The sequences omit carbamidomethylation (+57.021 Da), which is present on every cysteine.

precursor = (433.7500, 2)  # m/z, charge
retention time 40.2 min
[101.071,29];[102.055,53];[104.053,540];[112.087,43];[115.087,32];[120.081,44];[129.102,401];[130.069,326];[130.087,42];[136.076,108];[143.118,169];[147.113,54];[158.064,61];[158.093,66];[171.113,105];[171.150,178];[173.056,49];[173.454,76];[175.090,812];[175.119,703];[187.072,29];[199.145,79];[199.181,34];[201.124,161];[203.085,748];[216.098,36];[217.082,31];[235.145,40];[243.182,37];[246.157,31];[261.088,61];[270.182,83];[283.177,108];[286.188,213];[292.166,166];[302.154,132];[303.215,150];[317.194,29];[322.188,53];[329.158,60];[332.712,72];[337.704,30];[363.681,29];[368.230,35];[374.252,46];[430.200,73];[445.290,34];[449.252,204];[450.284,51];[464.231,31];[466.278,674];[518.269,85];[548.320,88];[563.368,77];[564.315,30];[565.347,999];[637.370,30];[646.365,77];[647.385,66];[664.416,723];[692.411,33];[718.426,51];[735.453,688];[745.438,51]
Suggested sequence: MAVVYKR, near certain
Modified residues: none; Calculated monoisotopic mass: 865.4844 Da; Matched intensity: 77%; Backbone bonds with an ion: 6 of 6; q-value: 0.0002; Residues whose order the peaks leave open: none
Identified fragments:
[101.071,29] = ?;[102.055,53] = ?;[104.053,540] = immonium M;[112.087,43] = immonium R-NH3;[115.087,32] = ?;[120.081,44] = ?;[129.102,401] = ?;[130.069,326] = ?;[130.087,42] = ?;[136.076,108] = immonium Y;[143.118,169] = internal AV-CO;[147.113,54] = ?;[158.064,61] = ?;[158.093,66] = y1-NH3;[171.113,105] = internal AV;[171.150,178] = internal VV-CO;[173.056,49] = ?;[173.454,76] = ?;[175.090,812] = a2;[175.119,703] = y1;[187.072,29] = ?;[199.145,79] = internal VV;[199.181,34] = ?;[201.124,161] = ?;[203.085,748] = b2;[216.098,36] = ?;[217.082,31] = ?;[235.145,40] = ?;[243.182,37] = ?;[246.157,31] = ?;[261.088,61] = ?;[270.182,83] = internal AVV;[283.177,108] = y4(2+);[286.188,213] = y2-NH3;[292.166,166] = internal YK;[302.154,132] = b3;[303.215,150] = y2;[317.194,29] = ?;[322.188,53] = ?;[329.158,60] = ?;[332.712,72] = y5(2+);[337.704,30] = ?;[363.681,29] = ?;[368.230,35] = y6(2+);[374.252,46] = ?;[430.200,73] = ?;[445.290,34] = ?;[449.252,204] = y3-NH3;[450.284,51] = ?;[464.231,31] = ?;[466.278,674] = y3;[518.269,85] = ?;[548.320,88] = y4-NH3;[563.368,77] = ?;[564.315,30] = ?;[565.347,999] = y4;[637.370,30] = ?;[646.365,77] = ?;[647.385,66] = y5-NH3;[664.416,723] = y5;[692.411,33] = ?;[718.426,51] = y6-NH3;[735.453,688] = y6;[745.438,51] = ?

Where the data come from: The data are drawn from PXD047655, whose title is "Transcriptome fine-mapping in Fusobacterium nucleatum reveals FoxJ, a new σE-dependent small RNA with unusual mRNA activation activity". The material is from Fusobacterium nucleatum subsp. nucleatum ATCC 23726. Gel band excision with in-gel trypsin digestion, or reduction/alkylation, acetone precipitation, Lys-C/trypsin digestion of total protein; nanoLC-MS/MS on Orbitrap Fusion ETD with EASY-nLC 1000; MaxQuant label-free quantification. Recorded for this sample: strain: ATCC 23726; material: cells; genome: NZ_CP028109.1. The proteins underwent trypsin digestion. Spectra from Orbitrap Fusion, fragmentation method HCD.